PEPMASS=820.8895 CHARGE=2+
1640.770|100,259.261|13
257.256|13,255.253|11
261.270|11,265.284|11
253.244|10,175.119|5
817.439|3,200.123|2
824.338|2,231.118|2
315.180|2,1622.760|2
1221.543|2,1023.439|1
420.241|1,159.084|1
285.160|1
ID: [TMTpro]-DC[Carbamidomethyl]EDAQVMAAAR
Posterior probability: 0.90
Chemical formula: C59[13C]7H110N18[15N]2O24S2
Explained intensity: 59%
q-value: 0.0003
Residues whose order the peaks leave open: C2-D4, A5-Q6, V7-A11
Peak labels: 1640.770 [p], 175.119 [y1], 817.439 [y8], 824.338 [b4], 1221.543 [y11], 1023.439 [b6], 420.241 [b1]

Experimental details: The biological material was derived from Cricetulus griseus. Sample conditions: run type: fraction series; strain: CHO-K1 GS; material: cells; extract: tryptic peptides, high pH reversed-phase fraction; fraction: fraction 1. Protein digestion was performed with trypsin. The experiment used timsTOF Pro as its mass spectrometer.